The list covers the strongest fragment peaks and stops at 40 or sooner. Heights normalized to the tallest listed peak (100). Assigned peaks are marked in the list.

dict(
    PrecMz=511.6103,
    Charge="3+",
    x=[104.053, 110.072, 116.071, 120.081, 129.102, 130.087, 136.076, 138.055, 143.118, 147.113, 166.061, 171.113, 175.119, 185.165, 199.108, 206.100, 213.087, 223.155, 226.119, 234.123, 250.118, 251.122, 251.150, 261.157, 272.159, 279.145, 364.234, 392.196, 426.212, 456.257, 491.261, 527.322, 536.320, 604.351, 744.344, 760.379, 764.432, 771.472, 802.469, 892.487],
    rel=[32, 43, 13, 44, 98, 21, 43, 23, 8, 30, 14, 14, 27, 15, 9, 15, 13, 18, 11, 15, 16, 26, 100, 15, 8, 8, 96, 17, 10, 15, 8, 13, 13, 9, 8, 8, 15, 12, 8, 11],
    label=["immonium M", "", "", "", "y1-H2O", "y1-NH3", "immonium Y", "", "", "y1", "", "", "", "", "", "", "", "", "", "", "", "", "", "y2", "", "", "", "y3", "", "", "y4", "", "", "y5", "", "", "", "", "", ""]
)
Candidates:
#1 LKNYPDPTLVMNK - 90%
Chemical formula: C69H113N17O20S
Theoretical neutral mass: 1531.8069 Da
Bond coverage: 5 of 12
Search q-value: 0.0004
Observed mass: 1531.809 Da
Stretches of unproven order: L1-T8

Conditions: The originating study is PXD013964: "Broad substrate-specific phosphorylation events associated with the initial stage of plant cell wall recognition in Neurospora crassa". The sample material stems from Neurospora crassa. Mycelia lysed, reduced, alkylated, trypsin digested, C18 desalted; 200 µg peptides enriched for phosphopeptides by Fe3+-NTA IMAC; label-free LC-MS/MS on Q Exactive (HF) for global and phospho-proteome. Experimental condition: strain: FGSC 2489; genotype: wild type; medium: Vogel's salts, pre-grown on 2% sucrose; treatment: glucomannodextrins; dose: 2 mM; time: 2 minute. The digestion used trypsin.